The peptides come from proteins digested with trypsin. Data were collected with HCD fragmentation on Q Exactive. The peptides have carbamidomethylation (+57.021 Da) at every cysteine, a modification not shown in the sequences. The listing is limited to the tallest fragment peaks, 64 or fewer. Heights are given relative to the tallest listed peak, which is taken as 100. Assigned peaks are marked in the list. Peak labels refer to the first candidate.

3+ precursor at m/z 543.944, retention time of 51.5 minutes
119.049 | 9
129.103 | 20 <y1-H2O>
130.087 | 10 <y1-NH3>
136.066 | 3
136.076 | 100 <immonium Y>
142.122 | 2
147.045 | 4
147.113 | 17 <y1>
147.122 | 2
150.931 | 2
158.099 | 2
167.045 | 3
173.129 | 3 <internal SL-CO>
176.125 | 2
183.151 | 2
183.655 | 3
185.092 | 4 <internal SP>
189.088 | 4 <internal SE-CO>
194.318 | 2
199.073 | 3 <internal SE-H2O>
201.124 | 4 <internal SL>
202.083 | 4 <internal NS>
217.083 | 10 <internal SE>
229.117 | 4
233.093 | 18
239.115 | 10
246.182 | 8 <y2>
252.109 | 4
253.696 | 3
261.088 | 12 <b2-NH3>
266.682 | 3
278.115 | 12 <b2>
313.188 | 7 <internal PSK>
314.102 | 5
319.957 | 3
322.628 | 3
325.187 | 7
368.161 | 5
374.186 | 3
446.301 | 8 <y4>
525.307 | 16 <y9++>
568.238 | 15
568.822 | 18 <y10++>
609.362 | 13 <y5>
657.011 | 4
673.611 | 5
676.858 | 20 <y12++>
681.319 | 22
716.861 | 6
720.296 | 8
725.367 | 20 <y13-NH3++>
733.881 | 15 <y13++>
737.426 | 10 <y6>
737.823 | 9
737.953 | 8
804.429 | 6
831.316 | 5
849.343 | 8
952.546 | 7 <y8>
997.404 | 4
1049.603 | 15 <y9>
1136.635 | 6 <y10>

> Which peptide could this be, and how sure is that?
1) YNSESPSKQYSLVK, 0.99

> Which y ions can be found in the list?
y1, y2, y4, y5, y6, y8, y9, y10, y12 and y13.

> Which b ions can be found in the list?
b2.

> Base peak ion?
The peak at m/z 136.076 is assigned to immonium Y, which represents the immonium ion of tyrosine.

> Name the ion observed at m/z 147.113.
You are looking at y1 at m/z 147.113, which corresponds to the last residue (K), charge 1+.